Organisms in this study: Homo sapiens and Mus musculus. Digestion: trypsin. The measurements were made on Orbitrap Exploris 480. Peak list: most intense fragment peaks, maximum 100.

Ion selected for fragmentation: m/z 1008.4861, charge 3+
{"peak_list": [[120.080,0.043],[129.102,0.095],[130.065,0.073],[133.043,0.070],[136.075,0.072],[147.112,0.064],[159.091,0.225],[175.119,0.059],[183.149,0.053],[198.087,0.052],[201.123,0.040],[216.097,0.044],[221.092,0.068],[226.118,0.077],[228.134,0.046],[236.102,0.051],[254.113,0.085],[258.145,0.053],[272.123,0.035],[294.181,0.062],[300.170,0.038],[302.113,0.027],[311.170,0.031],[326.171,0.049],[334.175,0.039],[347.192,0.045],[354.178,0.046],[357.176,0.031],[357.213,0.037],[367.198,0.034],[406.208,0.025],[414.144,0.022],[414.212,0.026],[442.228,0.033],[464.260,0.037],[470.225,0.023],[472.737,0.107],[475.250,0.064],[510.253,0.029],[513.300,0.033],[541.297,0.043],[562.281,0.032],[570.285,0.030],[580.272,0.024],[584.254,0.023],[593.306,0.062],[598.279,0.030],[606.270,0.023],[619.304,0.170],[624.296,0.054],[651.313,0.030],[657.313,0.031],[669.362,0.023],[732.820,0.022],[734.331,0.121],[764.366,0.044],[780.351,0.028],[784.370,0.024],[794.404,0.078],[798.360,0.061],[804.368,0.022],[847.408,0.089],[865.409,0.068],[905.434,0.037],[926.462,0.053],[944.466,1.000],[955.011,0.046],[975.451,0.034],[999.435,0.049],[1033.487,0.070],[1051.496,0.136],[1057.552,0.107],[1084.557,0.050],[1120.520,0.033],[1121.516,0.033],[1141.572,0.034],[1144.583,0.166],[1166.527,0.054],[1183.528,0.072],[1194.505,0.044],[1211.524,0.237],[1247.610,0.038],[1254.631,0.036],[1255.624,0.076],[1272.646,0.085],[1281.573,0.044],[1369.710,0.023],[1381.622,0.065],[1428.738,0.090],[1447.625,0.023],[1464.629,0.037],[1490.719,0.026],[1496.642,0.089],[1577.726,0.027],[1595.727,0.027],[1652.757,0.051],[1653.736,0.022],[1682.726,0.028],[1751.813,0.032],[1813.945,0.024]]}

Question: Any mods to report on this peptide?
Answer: Yep: carbamidomethylation on C10.

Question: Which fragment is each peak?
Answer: 129.102 is y1-H2O+ | 133.043 is immonium C(cam) | 147.112 is y1+ | 159.091 is immonium W | 198.087 is internal NT-H2O | 201.123 is internal SL | 216.097 is internal NT | 228.134 is internal NL | 254.113 is internal PSS-H2O | 258.145 is y2-H2O+ | 272.123 is internal PSS | 326.171 is internal PLD | 347.192 is y3+ | 357.213 is internal SLGV | 442.228 is internal PSSLG | 464.260 is b4+ | 470.225 is internal PLDGS | 472.737 is y10++ | 475.250 is y5+ | 541.297 is internal PSSLGV | 562.281 is y6+ | 593.306 is b5+ | 606.270 is b10++ | 619.304 is y7+ | 732.820 is b13-H2O++ | 734.331 is y8+ | 764.366 is b7+ | 798.360 is b14++ | 847.408 is y9+ | 865.409 is b8+ | 926.462 is y10-H2O+ | 944.466 is y10+ | 975.451 is b18-NH3++ | 1033.487 is b9-H2O+ | 1051.496 is b9+ | 1057.552 is y11+ | 1144.583 is y12+ | 1183.528 is a10+ | 1194.505 is b10-NH3+ | 1211.524 is b10+ | 1254.631 is y13-H2O+ | 1255.624 is y13-NH3+ | 1272.646 is y13+ | 1428.738 is y15+ | 1464.629 is b13-H2O+ | 1577.726 is b14-H2O+ | 1595.727 is b14+ | 1652.757 is b15+ | 1751.813 is b16+

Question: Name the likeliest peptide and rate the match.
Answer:
1. VNLHEGNTWC[Carbamidomethyl]PSSLGVQSLPLDGSGAAEK | secure

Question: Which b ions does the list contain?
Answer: b4, b5, b7, b8, b9, b10, b14, b15 and b16.

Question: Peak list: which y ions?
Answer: y1, y3, y5, y6, y7, y8, y9, y10, y11, y12, y13 and y15.

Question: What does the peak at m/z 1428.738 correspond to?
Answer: m/z 1428.738 is y15+: the last 15 residues (GVQSLPLDGSGAAEK), charge 1+.

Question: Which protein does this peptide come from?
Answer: HEAT repeat-containing protein 6 (HEATR6, Q6AI08, Homo sapiens), residues 351 to 379.